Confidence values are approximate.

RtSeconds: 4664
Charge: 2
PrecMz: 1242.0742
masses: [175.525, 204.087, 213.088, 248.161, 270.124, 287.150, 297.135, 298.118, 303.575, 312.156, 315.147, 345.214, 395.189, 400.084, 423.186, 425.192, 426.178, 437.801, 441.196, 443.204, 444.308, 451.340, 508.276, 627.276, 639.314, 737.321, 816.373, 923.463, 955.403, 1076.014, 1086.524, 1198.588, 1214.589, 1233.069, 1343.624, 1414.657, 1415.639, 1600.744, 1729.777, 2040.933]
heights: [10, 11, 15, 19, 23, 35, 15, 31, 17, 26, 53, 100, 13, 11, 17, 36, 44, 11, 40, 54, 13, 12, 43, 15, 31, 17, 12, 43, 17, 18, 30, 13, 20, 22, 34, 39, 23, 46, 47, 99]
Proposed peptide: QWQPDVEWAEQYGGAVMYPTK
Conf.: confident
Formula: C114H159N27O34S | Precursor error: +3.0 ppm | Protein's organism: Bos taurus | Measured neutral mass: 2482.134 Da | Order not shown by the fragments: Q1-W2, P4-V6, G13-V16, T20-K21
Peak identities:
mz,ion
345.21,y3
2040.93,y18
443.20,b3
315.15,b2
1729.78,y15
1600.74,y14
426.18,b3-NH3
923.46,y9
508.28,y4
441.20,int. PDVE
1414.66,y13
425.19,b3-H2O
287.15,a2
1343.62,y12
298.12,b2-NH3
639.31,y5
1086.52,y10
312.16,int. PDV
1233.07,p-H2O++
1214.59,y11
248.16,y2
1076.01,y19-H2O++
737.32,b6-NH3
297.14,b2-H2O
627.28,int. PDVEW
213.09,int. PD

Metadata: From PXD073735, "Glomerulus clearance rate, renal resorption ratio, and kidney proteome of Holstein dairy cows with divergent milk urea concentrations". Species of origin: Bos taurus. Recorded for this sample: strain: German Holstein; material: kidney cortex and medulla; medium: total mixed ration, 15% crude protein. Peptides were produced with trypsin as the protease. Which instrument? Q Exactive HF.